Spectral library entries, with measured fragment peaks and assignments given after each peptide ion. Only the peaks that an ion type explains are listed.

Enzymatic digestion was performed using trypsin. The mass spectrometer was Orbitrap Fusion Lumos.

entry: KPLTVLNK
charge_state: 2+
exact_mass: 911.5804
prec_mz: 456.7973
mzs: [101.107, 129.102, 130.087, 147.113, 209.128, 226.154, 244.130, 261.155, 294.181, 312.190, 321.228, 339.238, 374.239, 392.749, 411.262, 447.789, 473.306, 521.343, 524.344, 539.355, 574.354, 652.434, 687.442, 784.491]
intensities: [81, 973, 300, 516, 872, 110, 71, 297, 100, 174, 88, 85, 226, 186, 263, 83, 115, 72, 143, 189, 352, 115, 314, 999]
label: ["a1", "y1-H2O", "y1-NH3", "y1", "b2-NH3", "b2", "y2-NH3", "y2", "internal PLT-H2O", "internal PLT", "b3-H2O", "b3", "y3", "y7^2", "internal PLTV", "precursor-H2O^2", "y4", "b5-H2O", "internal PLTVL", "b5", "y5", "b6", "y6", "y7"]
Confidence: almost certain, 99%

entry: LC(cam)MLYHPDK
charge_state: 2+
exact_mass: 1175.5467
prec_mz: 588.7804
mzs: [104.052, 110.071, 129.102, 130.086, 133.042, 136.075, 147.112, 213.086, 235.118, 246.126, 262.139, 264.082, 273.134, 274.121, 292.078, 301.129, 341.181, 359.192, 405.161, 414.211, 478.240, 496.253, 545.254, 568.225, 659.314, 772.395, 903.437, 1045.448, 1063.470]
intensities: [76, 254, 91, 64, 58, 65, 225, 46, 85, 198, 105, 92, 80, 676, 107, 103, 60, 793, 252, 186, 171, 264, 281, 40, 269, 513, 999, 146, 675]
label: ["immonium M", "immonium H", "y1-H2O", "y1-NH3", "immonium C(cam)", "immonium Y", "y1", "internal PD", "internal HP", "a2", "y2", "internal C(cam)M-CO", "internal YH-CO", "b2", "internal C(cam)M", "internal YH", "y3-H2O", "y3", "b3", "internal LYH", "y4-H2O", "y4", "internal MLYH", "internal C(cam)MLY", "y5", "y6", "y7", "y8-H2O", "y8"]
Confidence: almost certain, 99%

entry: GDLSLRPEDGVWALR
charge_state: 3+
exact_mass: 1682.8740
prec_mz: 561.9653
mzs: [145.061, 159.091, 173.055, 173.128, 175.119, 201.123, 227.101, 271.175, 273.162, 286.139, 288.202, 355.159, 357.224, 359.239, 470.307, 528.291, 545.319, 642.357, 701.405, 816.434, 868.452, 945.472, 983.475, 1022.492, 1024.519, 1040.500, 1042.529, 1139.569, 1181.602, 1198.633, 1293.693, 1311.712, 1380.738, 1398.745, 1493.821, 1511.831]
intensities: [24, 56, 46, 18, 68, 42, 15, 18, 14, 21, 21, 17, 23, 77, 14, 64, 243, 26, 120, 30, 43, 10, 18, 17, 13, 78, 143, 32, 17, 97, 15, 323, 52, 999, 41, 302]
label: ["a2", "immonium W", "b2", "internal LS-CO", "y1", "internal LS", "internal PE", "y2-NH3", "y4^2", "b3", "y2", "b4-H2O", "internal SLR", "y3", "internal LSLR", "y4-NH3", "y4", "b6", "y6", "y7", "b8", "y8", "b9", "b10-H2O", "y9-H2O", "b10", "y9", "b11", "y10-NH3", "y10", "y11-H2O", "y11", "y12-H2O", "y12", "y13-H2O", "y13"]
Confidence: almost certain, 99%

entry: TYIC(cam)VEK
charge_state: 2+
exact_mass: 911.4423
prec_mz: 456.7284
mzs: [129.102, 130.086, 136.076, 147.113, 237.123, 258.144, 265.121, 276.157, 373.189, 375.224, 389.150, 535.254, 648.338]
intensities: [338, 196, 272, 325, 999, 107, 210, 112, 142, 244, 80, 396, 600]
label: ["y1-H2O", "y1-NH3", "immonium Y", "y1", "a2", "y2-H2O", "b2", "y2", "internal IC(cam)V", "y3", "internal C(cam)VE", "y4", "y5"]
Confidence: almost certain, 99%